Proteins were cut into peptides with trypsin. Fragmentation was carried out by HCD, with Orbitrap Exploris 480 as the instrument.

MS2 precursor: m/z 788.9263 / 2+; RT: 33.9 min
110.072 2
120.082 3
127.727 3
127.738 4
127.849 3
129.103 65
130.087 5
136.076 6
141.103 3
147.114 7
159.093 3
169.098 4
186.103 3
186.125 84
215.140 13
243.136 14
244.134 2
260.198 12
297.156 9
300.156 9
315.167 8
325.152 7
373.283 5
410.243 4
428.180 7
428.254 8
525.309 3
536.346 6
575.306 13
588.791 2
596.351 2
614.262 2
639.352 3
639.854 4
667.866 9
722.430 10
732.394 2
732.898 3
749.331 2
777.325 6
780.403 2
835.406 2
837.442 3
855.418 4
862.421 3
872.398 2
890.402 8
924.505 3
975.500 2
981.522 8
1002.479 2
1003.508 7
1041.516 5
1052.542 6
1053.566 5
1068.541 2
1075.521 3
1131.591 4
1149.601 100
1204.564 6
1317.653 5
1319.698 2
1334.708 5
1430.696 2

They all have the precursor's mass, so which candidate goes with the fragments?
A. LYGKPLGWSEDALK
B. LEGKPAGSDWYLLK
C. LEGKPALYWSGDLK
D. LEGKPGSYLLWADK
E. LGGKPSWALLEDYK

LEGKPAGSDWYLLK, candidate B. b and y ions that find a matching peak: 6 for A, 23 for B, 16 for C, 12 for D and 3 for E.

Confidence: 99%
Explained peaks: y1 (147.114), y2 (260.198), y3 (373.283), y4 (536.346), y5 (722.430), y6 (837.442), y7 (924.505), y8 (981.522), y9 (1052.542), y10 (1149.601), y10^2 (575.306), y11^2 (639.352), y12 (1334.708), y12^2 (667.866), y13^2 (732.394), b2 (243.136), b3 (300.156), b4 (428.254), b5 (525.309), b6 (596.351), b9 (855.418), b10 (1041.516), b11 (1204.564), b12 (1317.653), y1-H2O (129.103), y1-NH3 (130.087), y10-H2O (1131.591), b4-H2O (410.243), a2 (215.140), parent-NH3^2 (780.403), int(PA-CO) (141.103), int(PA) (169.098), int(GK) (186.125), int(EGK-H2O) (297.156), int(EGK) (315.167), int(PAGSD) (428.180), int(PAGSDW) (614.262), immonium Y (136.076), immonium W (159.093), y13^2 M+1 (732.898)